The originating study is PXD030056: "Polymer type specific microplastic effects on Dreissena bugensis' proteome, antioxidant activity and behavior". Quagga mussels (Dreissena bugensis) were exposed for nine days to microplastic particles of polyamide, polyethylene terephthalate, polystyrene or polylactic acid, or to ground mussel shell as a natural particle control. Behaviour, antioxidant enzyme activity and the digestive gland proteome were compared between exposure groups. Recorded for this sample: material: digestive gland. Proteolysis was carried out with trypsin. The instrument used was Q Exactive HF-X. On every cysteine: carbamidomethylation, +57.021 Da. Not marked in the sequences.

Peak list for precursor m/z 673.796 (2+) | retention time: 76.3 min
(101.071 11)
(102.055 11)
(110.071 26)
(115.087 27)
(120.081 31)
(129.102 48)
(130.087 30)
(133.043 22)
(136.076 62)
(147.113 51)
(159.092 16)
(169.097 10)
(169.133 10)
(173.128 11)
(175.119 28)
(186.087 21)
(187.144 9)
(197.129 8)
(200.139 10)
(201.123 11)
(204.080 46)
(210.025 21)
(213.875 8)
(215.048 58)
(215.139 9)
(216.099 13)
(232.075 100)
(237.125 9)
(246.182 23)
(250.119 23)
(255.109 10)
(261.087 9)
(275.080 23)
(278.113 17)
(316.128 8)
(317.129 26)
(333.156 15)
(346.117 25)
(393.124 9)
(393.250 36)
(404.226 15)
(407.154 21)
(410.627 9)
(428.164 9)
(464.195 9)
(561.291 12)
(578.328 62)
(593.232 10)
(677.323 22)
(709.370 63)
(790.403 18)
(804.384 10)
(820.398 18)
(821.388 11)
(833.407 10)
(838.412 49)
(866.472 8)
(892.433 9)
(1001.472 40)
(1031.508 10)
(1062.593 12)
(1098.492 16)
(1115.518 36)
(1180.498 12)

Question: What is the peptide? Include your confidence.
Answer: ACNYEMGQFVK
Estimated probability: 99%

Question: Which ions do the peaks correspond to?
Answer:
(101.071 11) Imm-Q
(102.055 11) Imm-E
(110.071 26) n/a
(115.087 27) n/a
(120.081 31) Imm-F
(129.102 48) y1-H2O
(130.087 30) y1-NH3
(133.043 22) Imm-C(cam)
(136.076 62) Imm-Y
(147.113 51) y1
(159.092 16) n/a
(169.097 10) n/a
(169.133 10) n/a
(173.128 11) n/a
(175.119 28) n/a
(186.087 21) internal-GQ
(187.144 9) n/a
(197.129 8) n/a
(200.139 10) n/a
(201.123 11) n/a
(204.080 46) a2
(210.025 21) n/a
(213.875 8) n/a
(215.048 58) n/a
(215.139 9) n/a
(216.099 13) n/a
(232.075 100) b2
(237.125 9) n/a
(246.182 23) y2
(250.119 23) internal-NY-CO
(255.109 10) n/a
(261.087 9) n/a
(275.080 23) internal-CN
(278.113 17) internal-NY
(316.128 8) n/a
(317.129 26) internal-MGQ
(333.156 15) internal-GQF
(346.117 25) b3
(393.124 9) n/a
(393.250 36) y3
(404.226 15) n/a
(407.154 21) internal-NYE
(410.627 9) n/a
(428.164 9) n/a
(464.195 9) internal-MGQF
(561.291 12) n/a
(578.328 62) y5
(593.232 10) n/a
(677.323 22) n/a
(709.370 63) y6
(790.403 18) n/a
(804.384 10) n/a
(820.398 18) y7-H2O
(821.388 11) y7-NH3
(833.407 10) n/a
(838.412 49) y7
(866.472 8) n/a
(892.433 9) n/a
(1001.472 40) y8
(1031.508 10) n/a
(1062.593 12) n/a
(1098.492 16) y9-NH3
(1115.518 36) y9
(1180.498 12) n/a